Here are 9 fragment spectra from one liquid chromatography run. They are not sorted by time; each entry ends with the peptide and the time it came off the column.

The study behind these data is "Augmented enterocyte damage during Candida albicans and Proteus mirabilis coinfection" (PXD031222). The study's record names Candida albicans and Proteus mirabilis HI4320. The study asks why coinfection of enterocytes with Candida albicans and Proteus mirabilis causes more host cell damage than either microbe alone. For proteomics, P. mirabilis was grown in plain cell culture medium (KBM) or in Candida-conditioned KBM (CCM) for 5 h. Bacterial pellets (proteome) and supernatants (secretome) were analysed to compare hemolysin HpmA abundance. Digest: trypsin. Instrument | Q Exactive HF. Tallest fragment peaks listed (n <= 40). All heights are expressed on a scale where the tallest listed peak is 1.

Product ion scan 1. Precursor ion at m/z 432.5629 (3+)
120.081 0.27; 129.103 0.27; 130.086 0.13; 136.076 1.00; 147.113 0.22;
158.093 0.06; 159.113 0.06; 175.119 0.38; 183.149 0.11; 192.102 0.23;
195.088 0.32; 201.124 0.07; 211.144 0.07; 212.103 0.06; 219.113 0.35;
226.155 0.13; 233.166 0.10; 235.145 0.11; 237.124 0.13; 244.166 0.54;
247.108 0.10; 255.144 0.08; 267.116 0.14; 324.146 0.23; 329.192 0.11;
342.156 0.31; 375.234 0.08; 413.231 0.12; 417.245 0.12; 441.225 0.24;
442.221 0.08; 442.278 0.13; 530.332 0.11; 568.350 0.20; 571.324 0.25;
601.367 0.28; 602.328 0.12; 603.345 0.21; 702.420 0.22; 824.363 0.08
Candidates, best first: {"HGFVEGTGGPLPK": "secure"}
Peak annotations: 147.113 [y1]; 244.166 [y2]; 568.350 [y6]; 195.088 [b2]; 342.156 [b3]; 441.225 [b4]; 129.103 [y1-H2O]; 130.086 [y1-NH3]; 226.155 [y2-H2O]; 324.146 [b3-H2O]; 824.363 [b9-H2O]; 413.231 [a4]; 212.103 [internal GGP]; 120.081 [imm. F]
Likely interfering peptide: YTALIER (2+), giving 175.119 [y1]; 417.245 [y3]; 530.332 [y4]; 601.367 [y5]; 702.420 [y6]
tR = 34.1 min

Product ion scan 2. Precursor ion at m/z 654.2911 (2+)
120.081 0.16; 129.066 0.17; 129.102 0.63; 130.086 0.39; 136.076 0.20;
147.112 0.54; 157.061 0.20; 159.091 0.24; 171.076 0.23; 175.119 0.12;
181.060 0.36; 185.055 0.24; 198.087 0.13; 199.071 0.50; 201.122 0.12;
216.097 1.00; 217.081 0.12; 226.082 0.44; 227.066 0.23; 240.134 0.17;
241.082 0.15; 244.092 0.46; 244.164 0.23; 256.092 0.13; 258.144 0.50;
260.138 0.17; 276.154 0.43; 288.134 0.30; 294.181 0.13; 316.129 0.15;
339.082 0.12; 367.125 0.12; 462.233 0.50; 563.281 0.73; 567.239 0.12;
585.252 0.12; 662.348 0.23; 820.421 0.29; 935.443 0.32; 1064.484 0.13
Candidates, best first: {"NEEDGTVTWEK": "secure"}
Peak annotations: 147.112 [y1]; 276.154 [y2]; 462.233 [y3]; 563.281 [y4]; 662.348 [y5]; 820.421 [y7]; 935.443 [y8]; 1064.484 [y9]; 244.092 [b2]; 129.102 [y1-H2O]; 130.086 [y1-NH3]; 258.144 [y2-H2O]; 226.082 [b2-H2O]; 227.066 [b2-NH3]; 216.097 [a2]; 201.122 [internal TV]; 260.138 [internal TW-CO]; 288.134 [internal TW]; 316.129 [internal WE]; 159.091 [imm. W]
tR = 31.8 min

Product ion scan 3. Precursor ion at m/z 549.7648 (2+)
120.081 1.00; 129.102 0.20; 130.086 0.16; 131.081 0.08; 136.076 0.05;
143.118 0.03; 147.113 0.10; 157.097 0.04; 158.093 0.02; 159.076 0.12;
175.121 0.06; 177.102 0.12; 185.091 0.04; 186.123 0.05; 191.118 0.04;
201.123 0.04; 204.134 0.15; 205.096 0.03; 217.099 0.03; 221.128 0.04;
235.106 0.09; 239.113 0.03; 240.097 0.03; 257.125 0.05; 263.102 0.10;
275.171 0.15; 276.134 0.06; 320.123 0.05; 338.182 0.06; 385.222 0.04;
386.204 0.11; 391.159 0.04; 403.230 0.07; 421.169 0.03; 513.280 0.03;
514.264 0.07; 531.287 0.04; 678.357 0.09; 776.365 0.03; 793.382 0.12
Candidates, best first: {"TGFDFQQAGK": "secure"}
Peak annotations: 147.113 [y1]; 204.134 [y2]; 275.171 [y3]; 403.230 [y4]; 531.287 [y5]; 678.357 [y6]; 793.382 [y7]; 159.076 [b2]; 421.169 [b4]; 129.102 [y1-H2O]; 130.086 [y1-NH3]; 186.123 [y2-H2O]; 385.222 [y4-H2O]; 386.204 [y4-NH3]; 514.264 [y5-NH3]; 131.081 [a2]; 177.102 [internal GF-CO]; 205.096 [internal GF]; 235.106 [internal FD-CO]; 257.125 [internal QQ]; 263.102 [internal FD]; 276.134 [internal FQ]; 320.123 [internal GFD]; 391.159 [internal DFQ]; 120.081 [imm. F]
tR = 43.0 min

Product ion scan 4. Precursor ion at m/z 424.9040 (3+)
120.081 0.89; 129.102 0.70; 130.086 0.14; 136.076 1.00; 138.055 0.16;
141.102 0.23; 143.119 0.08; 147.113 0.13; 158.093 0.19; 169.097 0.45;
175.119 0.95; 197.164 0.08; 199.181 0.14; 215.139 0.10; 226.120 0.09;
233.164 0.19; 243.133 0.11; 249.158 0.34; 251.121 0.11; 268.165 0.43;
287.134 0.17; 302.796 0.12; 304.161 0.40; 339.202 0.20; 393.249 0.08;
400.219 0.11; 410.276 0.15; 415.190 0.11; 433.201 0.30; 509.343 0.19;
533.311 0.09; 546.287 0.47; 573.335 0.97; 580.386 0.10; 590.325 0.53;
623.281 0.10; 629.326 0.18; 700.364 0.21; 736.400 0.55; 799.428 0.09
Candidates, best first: {"KLPAVAM[Oxidation]LEER": "secure"}
Peak annotations: 175.119 [y1]; 304.161 [y2]; 433.201 [y3]; 546.287 [y4]; 410.276 [b4]; 509.343 [b5]; 580.386 [b6]; 158.093 [y1-NH3]; 287.134 [y2-NH3]; 415.190 [y3-H2O]; 629.326 [y5-CH4SO]; 700.364 [y6-CH4SO]; 799.428 [y7-CH4SO]; 393.249 [b4-NH3]; 268.165 [internal PAV]; 339.202 [internal PAVA]
tR = 44.6 min

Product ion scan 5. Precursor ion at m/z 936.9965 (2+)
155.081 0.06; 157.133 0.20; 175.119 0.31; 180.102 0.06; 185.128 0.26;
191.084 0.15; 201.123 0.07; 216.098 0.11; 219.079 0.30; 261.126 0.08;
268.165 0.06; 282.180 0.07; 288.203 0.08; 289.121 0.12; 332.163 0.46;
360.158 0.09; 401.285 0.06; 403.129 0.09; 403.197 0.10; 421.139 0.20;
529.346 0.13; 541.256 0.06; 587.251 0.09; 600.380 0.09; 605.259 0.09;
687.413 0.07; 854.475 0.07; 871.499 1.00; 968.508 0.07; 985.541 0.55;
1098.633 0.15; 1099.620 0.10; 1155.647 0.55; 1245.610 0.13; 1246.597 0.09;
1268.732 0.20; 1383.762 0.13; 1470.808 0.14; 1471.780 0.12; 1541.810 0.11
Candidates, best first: {"AIM[Oxidation]ASDLGLNPSSAGAIIR": "secure"}
Peak annotations: 175.119 [y1]; 288.203 [y2]; 401.285 [y3]; 529.346 [y5]; 600.380 [y6]; 687.413 [y7]; 871.499 [y9]; 985.541 [y10]; 1098.633 [y11]; 1155.647 [y12]; 1268.732 [y13]; 1383.762 [y14]; 1470.808 [y15]; 1541.810 [y16]; 185.128 [b2]; 332.163 [b3]; 403.197 [b4]; 605.259 [b6]; 854.475 [y9-NH3]; 968.508 [y10-NH3]; 268.165 [b3-CH4SO]; 587.251 [b6-H2O]; 157.133 [a2]; 191.084 [internal M[Oxidation]A-CO]; 216.098 [internal SAG]; 219.079 [internal M[Oxidation]A]; 261.126 [internal IM[Oxidation]]; 421.139 [internal M[Oxidation]ASD]
tR = 137.3 min

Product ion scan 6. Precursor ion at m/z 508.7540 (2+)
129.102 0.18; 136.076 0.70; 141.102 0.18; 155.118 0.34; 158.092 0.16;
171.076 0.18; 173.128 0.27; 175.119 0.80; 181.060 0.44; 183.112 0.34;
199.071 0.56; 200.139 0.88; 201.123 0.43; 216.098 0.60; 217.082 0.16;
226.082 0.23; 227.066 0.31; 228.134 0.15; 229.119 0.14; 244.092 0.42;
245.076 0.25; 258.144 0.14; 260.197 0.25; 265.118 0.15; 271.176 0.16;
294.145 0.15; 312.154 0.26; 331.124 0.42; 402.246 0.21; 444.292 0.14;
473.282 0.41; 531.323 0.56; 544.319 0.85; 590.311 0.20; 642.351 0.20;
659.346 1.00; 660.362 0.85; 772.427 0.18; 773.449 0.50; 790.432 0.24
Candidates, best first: {"EDIDAANIR": "secure"}
Peak annotations: 175.119 [y1]; 402.246 [y3]; 473.282 [y4]; 544.319 [y5]; 659.346 [y6]; 772.427 [y7]; 245.076 [b2]; 158.092 [y1-NH3]; 271.176 [y2-NH3]; 227.066 [b2-H2O]; 217.082 [a2]
Likely interfering peptide: NEIESGIVR (2+), giving 244.092 [b2]; 444.292 [y4]; 531.323 [y5]; 660.362 [y6]; 773.449 [y7]
tR = 29.7 min

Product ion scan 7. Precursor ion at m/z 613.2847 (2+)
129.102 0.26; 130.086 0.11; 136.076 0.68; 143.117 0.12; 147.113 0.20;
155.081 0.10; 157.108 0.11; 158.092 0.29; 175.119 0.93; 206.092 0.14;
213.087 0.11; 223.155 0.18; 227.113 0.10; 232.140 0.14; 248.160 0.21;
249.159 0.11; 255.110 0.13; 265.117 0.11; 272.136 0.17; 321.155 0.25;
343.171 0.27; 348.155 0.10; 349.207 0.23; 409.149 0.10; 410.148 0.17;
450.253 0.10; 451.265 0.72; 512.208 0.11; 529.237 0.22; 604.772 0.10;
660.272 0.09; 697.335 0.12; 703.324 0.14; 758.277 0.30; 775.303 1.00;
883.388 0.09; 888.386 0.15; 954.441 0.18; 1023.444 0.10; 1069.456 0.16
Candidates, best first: {"RDAGEMDLYR": "secure"}
Peak annotations: 175.119 [y1]; 451.265 [y3]; 697.335 [y5]; 883.388 [y7]; 954.441 [y8]; 1069.456 [y9]; 272.136 [b2]; 343.171 [b3]; 529.237 [b5]; 265.117 [b5++]; 660.272 [b6]; 775.303 [b7]; 888.386 [b8]; 157.108 [y1-H2O]; 158.092 [y1-NH3]; 321.155 [y2-NH3]; 255.110 [b2-NH3]; 512.208 [b5-NH3]; 758.277 [b7-NH3]; 604.772 [precursor-NH3++]; 136.076 [imm. Y]
tR = 27.9 min

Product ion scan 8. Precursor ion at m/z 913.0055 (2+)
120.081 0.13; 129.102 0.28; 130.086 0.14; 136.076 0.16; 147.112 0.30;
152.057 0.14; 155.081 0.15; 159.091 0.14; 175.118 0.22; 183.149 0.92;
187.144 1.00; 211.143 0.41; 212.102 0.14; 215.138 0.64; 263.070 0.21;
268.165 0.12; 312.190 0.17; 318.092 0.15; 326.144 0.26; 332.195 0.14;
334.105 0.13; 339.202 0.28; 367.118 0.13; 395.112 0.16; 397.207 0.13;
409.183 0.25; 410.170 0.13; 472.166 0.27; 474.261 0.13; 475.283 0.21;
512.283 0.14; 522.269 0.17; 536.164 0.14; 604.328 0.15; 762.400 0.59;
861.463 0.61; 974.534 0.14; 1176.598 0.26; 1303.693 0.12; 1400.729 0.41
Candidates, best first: {"TIPLPGGNTIVGTEGGTIK": "secure"}
Peak annotations: 147.112 [y1]; 475.283 [y5]; 604.328 [y6]; 762.400 [y8]; 861.463 [y9]; 1303.693 [y14]; 1400.729 [y15]; 215.138 [b2]; 312.190 [b3]; 129.102 [y1-H2O]; 130.086 [y1-NH3]; 187.144 [a2]; 155.081 [internal PG]; 183.149 [internal IP-CO]; 211.143 [internal IP]; 212.102 [internal PGG]; 268.165 [internal LPG]; 326.144 [internal PGGN]
tR = 113.1 min

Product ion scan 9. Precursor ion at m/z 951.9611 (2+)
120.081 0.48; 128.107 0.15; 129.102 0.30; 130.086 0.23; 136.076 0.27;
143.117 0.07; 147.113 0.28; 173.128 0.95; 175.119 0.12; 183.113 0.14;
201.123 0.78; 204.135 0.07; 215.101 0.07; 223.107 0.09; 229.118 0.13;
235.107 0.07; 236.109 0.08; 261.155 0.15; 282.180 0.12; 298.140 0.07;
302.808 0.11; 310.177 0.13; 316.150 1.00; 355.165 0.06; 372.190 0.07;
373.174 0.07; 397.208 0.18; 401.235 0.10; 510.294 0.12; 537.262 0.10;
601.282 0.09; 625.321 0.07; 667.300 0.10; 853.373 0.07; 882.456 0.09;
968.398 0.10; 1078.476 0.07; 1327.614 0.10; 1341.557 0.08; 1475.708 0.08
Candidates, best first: {"TVDLFC[Carbamidomethyl]GLDKEDISYK": "secure"}
Peak annotations: 147.113 [y1]; 310.177 [y2]; 397.208 [y3]; 510.294 [y4]; 625.321 [y5]; 882.456 [y7]; 1327.614 [y11]; 201.123 [b2]; 316.150 [b3]; 129.102 [y1-H2O]; 130.086 [y1-NH3]; 183.113 [b2-H2O]; 298.140 [b3-H2O]; 173.128 [a2]; 215.101 [internal VD]; 229.118 [internal DL]; 373.174 [internal DKE]; 120.081 [imm. F]; 136.076 [imm. Y]
tR = 121.6 min